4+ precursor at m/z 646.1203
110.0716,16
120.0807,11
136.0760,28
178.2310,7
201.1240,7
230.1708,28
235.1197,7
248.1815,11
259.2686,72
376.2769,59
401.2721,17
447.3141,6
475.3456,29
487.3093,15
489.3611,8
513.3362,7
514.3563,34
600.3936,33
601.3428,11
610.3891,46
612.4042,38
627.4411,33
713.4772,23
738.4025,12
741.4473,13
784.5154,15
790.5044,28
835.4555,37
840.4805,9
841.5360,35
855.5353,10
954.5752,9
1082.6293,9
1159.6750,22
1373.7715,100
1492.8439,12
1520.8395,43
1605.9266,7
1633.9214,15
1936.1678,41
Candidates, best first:
1) (+229.16)-SAVLLAGLQAEGTTTVTEPHK(+229.16) | fairly high, 90%
Calculated mass: 2580.4529 Da
Mass error: -0.3 ppm
Taxon: Bacillus subtilis
Observed mass: 2580.452 Da
Stretches of unproven order: S1-V3, L8-V16, T17-E18
Fragment assignments:
- y1, 376.2769
- y3, 610.3891
- b7, 841.5360
- b4, 600.3936
- cleaved tag, 230.1708
- b5, 713.4772
- H immonium, 110.0716
- b6, 784.5154
- b3, 487.3093
- y5, 840.4805
- y2, 513.3362

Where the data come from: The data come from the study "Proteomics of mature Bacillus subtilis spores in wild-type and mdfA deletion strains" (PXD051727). The origin of the sample is Bacillus subtilis PY79. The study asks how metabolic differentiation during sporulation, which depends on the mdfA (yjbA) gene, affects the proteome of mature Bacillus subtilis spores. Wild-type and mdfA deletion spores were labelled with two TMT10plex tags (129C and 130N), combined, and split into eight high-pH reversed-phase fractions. Digestion protease: trypsin. MS/MS acquired on Orbitrap Fusion.